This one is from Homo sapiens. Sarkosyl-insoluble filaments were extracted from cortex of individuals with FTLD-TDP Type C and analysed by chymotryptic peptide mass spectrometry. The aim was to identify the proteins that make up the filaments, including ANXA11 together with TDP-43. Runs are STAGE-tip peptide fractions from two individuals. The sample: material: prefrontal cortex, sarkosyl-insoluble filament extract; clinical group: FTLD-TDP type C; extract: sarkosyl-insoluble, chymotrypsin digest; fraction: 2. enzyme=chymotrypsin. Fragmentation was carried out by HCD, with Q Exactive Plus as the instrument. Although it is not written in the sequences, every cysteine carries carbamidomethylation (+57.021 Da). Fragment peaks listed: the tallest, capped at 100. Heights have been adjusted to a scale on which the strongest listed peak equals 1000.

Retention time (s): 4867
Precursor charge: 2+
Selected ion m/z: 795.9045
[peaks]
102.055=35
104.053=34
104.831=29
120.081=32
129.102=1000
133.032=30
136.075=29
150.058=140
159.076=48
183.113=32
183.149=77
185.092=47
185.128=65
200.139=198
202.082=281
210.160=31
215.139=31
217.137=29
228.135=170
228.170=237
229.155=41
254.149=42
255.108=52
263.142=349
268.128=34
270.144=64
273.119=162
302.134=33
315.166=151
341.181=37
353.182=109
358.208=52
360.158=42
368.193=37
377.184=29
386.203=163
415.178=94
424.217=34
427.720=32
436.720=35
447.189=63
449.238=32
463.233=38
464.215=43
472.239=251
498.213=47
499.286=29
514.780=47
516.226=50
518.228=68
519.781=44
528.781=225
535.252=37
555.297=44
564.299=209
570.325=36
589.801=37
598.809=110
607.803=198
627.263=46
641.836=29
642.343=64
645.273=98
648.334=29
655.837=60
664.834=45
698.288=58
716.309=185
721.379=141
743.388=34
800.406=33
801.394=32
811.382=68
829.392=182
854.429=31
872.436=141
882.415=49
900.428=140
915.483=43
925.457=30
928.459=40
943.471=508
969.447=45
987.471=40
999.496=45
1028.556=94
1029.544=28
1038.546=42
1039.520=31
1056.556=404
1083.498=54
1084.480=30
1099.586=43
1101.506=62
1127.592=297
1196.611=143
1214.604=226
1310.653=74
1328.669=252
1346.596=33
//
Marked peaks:
y1+ +M: 150.058
y2+ +L: 263.142
y3+ +N: 377.184
y4+ +S: 464.215
y5+ +A: 535.252
y6+ +L: 648.334
b2+ +KV: 228.170
b6+: 642.343
b7+ +T: 743.388
b8+ +E: 872.436
b8++: 436.720
b9+ +A: 943.471
b9++: 472.239
b10+ +L: 1056.556
b10++: 528.781
b11+ +A: 1127.592
b11++: 564.299
b13+ +SN: 1328.669
b13++: 664.834
b14++ +L: 721.379
y3-NH3+: 360.158
y4-NH3+: 447.189
y5-NH3+: 518.228
b2-H2O+: 210.160
b8-H2O+: 854.429
b8-H2O++: 427.720
b9-H2O+: 925.457
b9-H2O++: 463.233
b10-H2O+: 1038.546
b10-NH3+: 1039.520
b10-H2O++: 519.781
b11-H2O++: 555.297
b12-H2O+: 1196.611
b12-H2O++: 598.809
b13-H2O+: 1310.653
b13-H2O++: 655.837
a10+: 1028.556
int. AS: 159.076
int. PS: 185.092
int. AL: 185.128
int. NL-CO: 200.139
int. SN: 202.082
int. NL: 228.135
int. ASN-H2O: 255.108
int. ASN: 273.119
int. TEA: 302.134
int. SNL: 315.166
int. LASN: 386.203
int. PSTE: 415.178
int. PSTET: 516.226
int. PSTETE: 645.273
E immonium: 102.055
M immonium: 104.053
ID: KVPSTETEALASNLM
ID confidence: almost certain, 99%
Mass error: -1.6 ppm | Backbone bonds with an ion: 10 of 14 | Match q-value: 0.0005 | Protein: Rab GDP dissociation inhibitor alpha (GDI1, P31150) | Protein positions: 118-132 | Organism: Homo sapiens | Cleavage: one end was not made by the enzyme | Order taken from the database: K1-V2, P3-E6